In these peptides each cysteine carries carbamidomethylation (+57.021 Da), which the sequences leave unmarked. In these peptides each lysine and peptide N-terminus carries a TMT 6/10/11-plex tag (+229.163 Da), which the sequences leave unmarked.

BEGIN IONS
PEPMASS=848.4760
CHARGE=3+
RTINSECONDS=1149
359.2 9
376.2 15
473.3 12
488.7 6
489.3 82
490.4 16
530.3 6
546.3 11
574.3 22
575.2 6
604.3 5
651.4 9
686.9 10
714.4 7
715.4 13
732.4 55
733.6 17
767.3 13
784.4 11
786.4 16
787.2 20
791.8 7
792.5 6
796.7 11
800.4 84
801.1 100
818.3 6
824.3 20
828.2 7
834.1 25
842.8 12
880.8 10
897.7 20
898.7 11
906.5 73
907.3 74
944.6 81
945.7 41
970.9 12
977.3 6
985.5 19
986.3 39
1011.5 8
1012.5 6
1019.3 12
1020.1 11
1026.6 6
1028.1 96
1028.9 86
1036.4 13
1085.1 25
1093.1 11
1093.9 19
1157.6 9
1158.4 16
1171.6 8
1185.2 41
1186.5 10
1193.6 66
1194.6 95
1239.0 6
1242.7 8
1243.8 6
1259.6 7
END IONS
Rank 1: ENTPLLNCAKPDQDIK - 99%
Calculated monoisotopic mass: 2542.4034 Da
Error: +1.1 ppm
Cleavages seen: 13 of 15
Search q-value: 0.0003
From protein: Ephrin-B2 (EFNB2, P52799)
Protein's organism: Homo sapiens
Observed mass: 2542.406 Da
Order not shown by the fragments: P4-L5, P11-D12
What each peak is:
b14^2: 1028.1
b10^2: 800.4
y2: 489.3
y6: 944.6
b12^2: 906.5
y4: 732.4
y6+i: 945.7
b3: 574.3
b12-H2O^2 or b6: 897.7
y10^2: 824.3
y13^2: 985.5
y2+i: 490.4
y1: 376.2
y4-NH3: 715.4
y14^2: 1036.4
y9^2: 767.3
b13^2: 970.9
b2: 473.3
precursor-H2O^3: 842.8
b5: 784.4
a3: 546.3
y15^2: 1093.1
y8^2: 686.9
y11^2: 880.8
b1: 359.2
b8: 1171.6
b9: 1242.7
b7: 1011.5
y4-H2O: 714.4
b7+i: 1012.5
b9+i: 1243.8
b3+i: 575.2
y3: 604.3

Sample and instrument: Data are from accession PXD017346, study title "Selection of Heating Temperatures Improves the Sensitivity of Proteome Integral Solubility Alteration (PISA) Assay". Sampled organism(s): Homo sapiens. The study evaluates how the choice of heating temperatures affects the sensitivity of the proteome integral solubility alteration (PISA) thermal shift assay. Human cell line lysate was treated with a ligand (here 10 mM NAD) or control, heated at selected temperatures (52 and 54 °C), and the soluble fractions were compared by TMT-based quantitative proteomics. Recorded for this sample: material: cell line lysate. For digestion, trypsin was used. MS/MS on Orbitrap Fusion, fragmentation by CID. Fragment tolerance: 0.5 m/z.